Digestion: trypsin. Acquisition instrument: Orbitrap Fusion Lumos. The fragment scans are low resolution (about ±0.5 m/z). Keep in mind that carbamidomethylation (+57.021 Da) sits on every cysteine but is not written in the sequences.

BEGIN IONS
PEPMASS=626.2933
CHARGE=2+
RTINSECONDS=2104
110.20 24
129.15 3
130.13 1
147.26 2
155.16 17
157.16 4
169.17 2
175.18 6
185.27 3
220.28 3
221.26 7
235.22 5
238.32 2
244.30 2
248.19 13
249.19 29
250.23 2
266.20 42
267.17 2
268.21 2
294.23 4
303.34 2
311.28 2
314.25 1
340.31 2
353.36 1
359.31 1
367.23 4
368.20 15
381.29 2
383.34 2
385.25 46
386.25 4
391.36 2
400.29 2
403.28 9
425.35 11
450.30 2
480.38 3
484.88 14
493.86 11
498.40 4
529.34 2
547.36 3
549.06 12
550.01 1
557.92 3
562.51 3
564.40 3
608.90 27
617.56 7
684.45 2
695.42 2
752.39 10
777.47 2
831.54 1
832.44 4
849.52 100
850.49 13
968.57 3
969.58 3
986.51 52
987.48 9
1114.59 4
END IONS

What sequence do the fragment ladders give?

At charge 2+, a precursor m/z of 626.2933 gives a neutral mass of 1250.572 Da.

Stepping through the y ions from the C-terminus, beginning from water plus a proton (19.018):
y1 175.18: +156.16 = R
y? 450.30: +275.12 = a gap that could be C(+57.02) + D, or F + K/Q, or K/Q + M(+15.99)
y? 564.40: +114.10 = N
y? 695.42: +131.02 = M
y? 752.39: +56.97 = G
y? 849.52: +97.13 = P
y? 986.51: +136.99 = H
y? 1114.59: +128.08 = K/Q
MH+ - last y ion: 136.99 = H

The b-ion series, read from the N-terminus, with a start of 1.007 (one proton):
b2 266.20: +265.19 = a gap that could be H + K/Q
b3 403.28: +137.08 = H

The steps fix H(K/Q)HPGMN<275.12>R, where a mass stands for residues that they leave open.

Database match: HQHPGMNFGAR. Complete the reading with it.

The gap of 275.12 is FGA, calculated 275.127.
Peptide mass: 1250.573 Da (calculated).

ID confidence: high
What each peak is: 849.52: y8, 986.51: y9, 385.25: b3-H2O, 266.20: b2, 249.19: b2-NH3, 248.19: b2-H2O, 850.49: y8 13C, 493.86: y9 2+, 425.35: y8 2+, 752.39: y7, 403.28: b3, 987.48: y9 13C, 617.56: prec-H2O 2+, 175.18: y1, 157.16: y1-H2O, 1114.59: y10, 832.44: y8-NH3, 968.57: y9-H2O, 557.92: y10 2+, 547.36: y5-NH3, 564.40: y5, 450.30: y4, 695.42: y6